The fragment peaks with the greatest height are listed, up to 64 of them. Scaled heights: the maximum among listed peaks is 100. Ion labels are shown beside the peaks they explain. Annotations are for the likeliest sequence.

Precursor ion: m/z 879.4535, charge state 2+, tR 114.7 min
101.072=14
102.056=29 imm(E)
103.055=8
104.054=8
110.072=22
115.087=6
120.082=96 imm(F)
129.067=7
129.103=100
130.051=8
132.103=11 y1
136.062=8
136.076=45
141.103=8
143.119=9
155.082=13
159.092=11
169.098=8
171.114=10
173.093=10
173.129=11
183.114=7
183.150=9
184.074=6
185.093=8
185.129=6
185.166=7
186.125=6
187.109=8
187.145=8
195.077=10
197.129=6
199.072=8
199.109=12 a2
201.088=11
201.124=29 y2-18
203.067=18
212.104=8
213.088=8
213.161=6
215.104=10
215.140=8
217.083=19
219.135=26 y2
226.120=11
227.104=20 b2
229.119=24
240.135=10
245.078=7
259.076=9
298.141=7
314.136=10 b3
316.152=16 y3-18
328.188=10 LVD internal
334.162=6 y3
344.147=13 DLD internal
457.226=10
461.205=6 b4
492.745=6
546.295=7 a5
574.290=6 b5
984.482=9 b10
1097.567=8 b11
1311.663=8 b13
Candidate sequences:
* PESFLGPNAALVDLDSL (confident, 99%)
Modified residues: none | Formula: C79H124N18O27 | Calculated monoisotopic mass: 1756.8883 Da | Precursor mass error: +2.3 ppm | Bonds covered: 10 of 16 | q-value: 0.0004 | Species: Mus musculus | Precursor neutral mass: 1756.892 Da | Order not fixed by the main ion series: P1-E2, G6-A10, V12-D13

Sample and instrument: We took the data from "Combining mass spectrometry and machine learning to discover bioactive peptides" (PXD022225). Sample source (organism): Mus musculus. Peptidome map of seven metabolically active mouse tissues (liver, muscle, ileum, brain, pancreas, epididymal and subcutaneous fat) from four diabetes-research mouse groups: leptin receptor-deficient db/db versus db/+ on C57BL/KS, and C57BL/6J on low-fat versus high-fat diet, with 12 animals per group. The data were used to train a machine learning model that ranks candidate bioactive peptides, some of which were then tested for function. Recorded for this sample: material: brain; strain: C57BL/KS; genotype: Lepr db/+; health: lean control; time: age 15 weeks. Digestion protocol: none (no protease). Precursors were fragmented using HCD.